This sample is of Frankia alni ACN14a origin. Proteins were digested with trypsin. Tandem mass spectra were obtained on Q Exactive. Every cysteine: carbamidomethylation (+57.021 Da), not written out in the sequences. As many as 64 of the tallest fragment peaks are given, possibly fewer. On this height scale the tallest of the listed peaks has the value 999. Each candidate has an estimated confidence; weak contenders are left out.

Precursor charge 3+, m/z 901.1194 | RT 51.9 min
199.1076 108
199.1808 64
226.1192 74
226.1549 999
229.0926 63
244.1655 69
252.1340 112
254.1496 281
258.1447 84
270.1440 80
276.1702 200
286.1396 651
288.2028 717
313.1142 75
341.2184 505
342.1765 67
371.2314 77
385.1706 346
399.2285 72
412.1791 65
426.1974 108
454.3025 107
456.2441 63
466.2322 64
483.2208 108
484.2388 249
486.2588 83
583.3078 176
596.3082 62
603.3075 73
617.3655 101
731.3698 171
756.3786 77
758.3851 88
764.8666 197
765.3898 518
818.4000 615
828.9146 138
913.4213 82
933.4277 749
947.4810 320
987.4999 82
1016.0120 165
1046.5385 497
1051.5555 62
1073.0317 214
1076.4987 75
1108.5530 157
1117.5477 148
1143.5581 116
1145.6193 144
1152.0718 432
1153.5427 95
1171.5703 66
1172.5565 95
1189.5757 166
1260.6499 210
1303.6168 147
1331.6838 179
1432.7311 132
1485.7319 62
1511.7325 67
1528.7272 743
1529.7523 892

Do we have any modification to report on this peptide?
Yes, the peptide is modified: deamidation on N19.

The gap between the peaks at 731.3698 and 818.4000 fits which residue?
The peaks are 87.0302 apart, matching serine (S) with residue mass 87.0320.

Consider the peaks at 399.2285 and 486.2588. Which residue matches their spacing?
gap=87.0303; residue=serine (S); residue mass=87.0320

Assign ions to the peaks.
288.2028 [y2] | 603.3075 [y5] | 731.3698 [y7] | 818.4000 [y8] | 933.4277 [y9] | 1117.5477 [y11] | 1303.6168 [y13] | 1528.7272 [y15] | 764.8666 [y15(2+)] | 828.9146 [y16(2+)] | 987.4999 [y19(2+)] | 1016.0120 [y20(2+)] | 1073.0317 [y21(2+)] | 1108.5530 [y22(2+)] | 1152.0718 [y23(2+)] | 286.1396 [b3] | 399.2285 [b4] | 486.2588 [b5] | 1143.5581 [y23-NH3(2+)] | 258.1447 [a3] | 371.2314 [a4] | 226.1192 [int(PQ)] | 226.1549 [int(KP)] | 229.0926 [int(NGG)] | 276.1702 [int(FK)] | 342.1765 [int(NGGI)] | 483.2208 [int(PQGEA)] | 596.3082 [int(PQGEAI)]

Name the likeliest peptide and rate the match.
{"GDLLSANGGIFKPQGEAIN[Deamidated]SGAAEDIR": "firm, 99%"}

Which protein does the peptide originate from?
Malate dehydrogenase (mdh, Q0RE66), residues 100 to 126.

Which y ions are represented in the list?
y2, y5, y7, y8, y9, y11, y13, y15, y16, y19, y20, y21, y22 and y23.

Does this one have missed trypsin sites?
No missed cleavages.

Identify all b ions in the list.
b3, b4 and b5.